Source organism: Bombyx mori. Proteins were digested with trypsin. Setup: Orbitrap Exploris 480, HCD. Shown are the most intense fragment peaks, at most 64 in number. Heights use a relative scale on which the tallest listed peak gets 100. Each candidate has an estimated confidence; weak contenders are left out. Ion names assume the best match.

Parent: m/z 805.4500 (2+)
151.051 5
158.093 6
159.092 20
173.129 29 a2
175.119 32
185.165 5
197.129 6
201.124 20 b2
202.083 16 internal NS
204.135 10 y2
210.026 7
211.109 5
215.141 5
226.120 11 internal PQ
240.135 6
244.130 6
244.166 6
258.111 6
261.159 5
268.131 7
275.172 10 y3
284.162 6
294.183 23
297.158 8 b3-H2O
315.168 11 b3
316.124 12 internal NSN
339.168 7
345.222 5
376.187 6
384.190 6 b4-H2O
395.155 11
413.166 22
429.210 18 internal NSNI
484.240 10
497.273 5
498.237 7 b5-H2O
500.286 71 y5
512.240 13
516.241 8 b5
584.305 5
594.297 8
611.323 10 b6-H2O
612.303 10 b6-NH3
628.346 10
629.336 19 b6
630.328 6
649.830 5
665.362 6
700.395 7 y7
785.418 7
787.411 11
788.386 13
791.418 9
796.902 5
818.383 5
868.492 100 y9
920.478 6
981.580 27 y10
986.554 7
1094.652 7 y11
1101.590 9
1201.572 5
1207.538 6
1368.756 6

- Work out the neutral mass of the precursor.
  1608.885 Da. Working: subtract the proton mass 1.00728 from the m/z, then multiply by 2.

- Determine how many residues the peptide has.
  Length: 16 residues.

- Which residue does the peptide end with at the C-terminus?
  Lysine, written K.

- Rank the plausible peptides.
  1. TVNSNIIPASLPQAGK | 0.99

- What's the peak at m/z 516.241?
  The peak at m/z 516.241 is assigned to b5, which represents the first 5 residues (TVNSN), charge 1+.

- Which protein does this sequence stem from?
  Chitin-binding type-2 domain-containing protein (A0A8R2QW70), residues 209 to 224.

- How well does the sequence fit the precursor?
  That is an error of +1.2 ppm, since the calculated m/z is 805.4490.